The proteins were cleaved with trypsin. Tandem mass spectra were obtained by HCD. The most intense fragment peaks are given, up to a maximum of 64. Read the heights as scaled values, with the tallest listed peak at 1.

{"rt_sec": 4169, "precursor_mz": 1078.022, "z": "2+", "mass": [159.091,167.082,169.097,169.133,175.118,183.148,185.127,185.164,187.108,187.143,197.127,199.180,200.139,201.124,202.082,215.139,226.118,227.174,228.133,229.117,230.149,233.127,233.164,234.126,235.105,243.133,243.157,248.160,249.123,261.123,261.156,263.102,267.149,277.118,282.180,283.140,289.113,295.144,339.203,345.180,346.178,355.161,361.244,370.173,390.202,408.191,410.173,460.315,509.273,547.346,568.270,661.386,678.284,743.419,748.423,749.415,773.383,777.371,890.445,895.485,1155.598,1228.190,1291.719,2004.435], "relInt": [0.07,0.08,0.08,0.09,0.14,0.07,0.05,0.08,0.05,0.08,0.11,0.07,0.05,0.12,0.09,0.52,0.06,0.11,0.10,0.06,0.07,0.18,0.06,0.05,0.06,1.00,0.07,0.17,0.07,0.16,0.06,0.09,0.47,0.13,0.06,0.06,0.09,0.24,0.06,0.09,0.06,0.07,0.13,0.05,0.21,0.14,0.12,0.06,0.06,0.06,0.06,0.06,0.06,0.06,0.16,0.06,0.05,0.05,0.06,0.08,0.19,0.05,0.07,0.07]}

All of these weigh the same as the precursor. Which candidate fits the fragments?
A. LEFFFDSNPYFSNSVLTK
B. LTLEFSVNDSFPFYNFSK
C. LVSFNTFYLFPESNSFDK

LEFFFDSNPYFSNSVLTK, candidate A.

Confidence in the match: confident, 99%
Peak annotations: 215.139 [a2], 230.149 [y2-H2O], 243.133 [b2], 248.160 [y2], 289.113 [int(SNS)], 361.244 [y3], 390.202 [b3], 408.191 [int(PYF)], 410.173 [int(FFD)], 460.315 [y4], 547.346 [y5], 661.386 [y6], 748.423 [y7], 895.485 [y8], 1155.598 [y10]